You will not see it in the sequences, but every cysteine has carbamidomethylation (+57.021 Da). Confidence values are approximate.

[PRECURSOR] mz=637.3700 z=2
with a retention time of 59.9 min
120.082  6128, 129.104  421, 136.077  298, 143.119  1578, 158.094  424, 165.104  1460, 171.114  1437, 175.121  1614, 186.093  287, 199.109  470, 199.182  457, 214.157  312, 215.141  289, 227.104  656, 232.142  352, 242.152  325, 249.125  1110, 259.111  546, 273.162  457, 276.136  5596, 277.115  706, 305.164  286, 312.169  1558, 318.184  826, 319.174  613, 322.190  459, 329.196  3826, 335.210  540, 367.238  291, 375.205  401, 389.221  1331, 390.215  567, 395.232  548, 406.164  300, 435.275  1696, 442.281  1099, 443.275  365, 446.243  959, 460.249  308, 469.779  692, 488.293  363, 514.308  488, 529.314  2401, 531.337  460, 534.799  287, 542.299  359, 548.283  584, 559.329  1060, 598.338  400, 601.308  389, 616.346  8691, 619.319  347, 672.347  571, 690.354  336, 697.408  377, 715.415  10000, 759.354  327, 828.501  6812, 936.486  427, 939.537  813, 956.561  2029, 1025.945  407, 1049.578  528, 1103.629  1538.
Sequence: AVFQLVSSLPGR
Est. probability: 99%
Mods: none
Formula: C58H96N16O16
Calculated mass: 1272.7190 Da
Precursor mass error: +5.0 ppm
Cleavages seen: 10 of 11
Protein: Tectonin beta-propeller repeat-containing protein 2 (TECPR2, O15040)
Precursor neutral mass: 1272.725 Da
Residues whose order the peaks leave open: A1-V2
Peak identities:
- 175.121: y1+
- 232.142: y2+
- 329.196: y3+
- 442.281: y4+
- 529.314: y5+
- 616.346: y6+
- 715.415: y7+
- 828.501: y8+
- 956.561: y9+
- 1103.629: y10+
- 171.114: b2+
- 318.184: b3+
- 446.243: b4+
- 559.329: b5+
- 158.094: y1-NH3+
- 312.169: y3-NH3+
- 598.338: y6-H2O+
- 697.408: y7-H2O+
- 939.537: y9-NH3+
- 469.779: y9-H2O++
- 542.299: b5-NH3+
- 143.119: a2+
- 531.337: a5+
- 214.157: internal QL-CO
- 242.152: internal QL
- 276.136: internal FQ
- 375.205: internal VFQ
- 389.221: internal FQL
- 488.293: internal VFQL
- 120.082: Imm-F

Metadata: The sample was prepared from Homo sapiens. The experiment used HCD for fragmentation.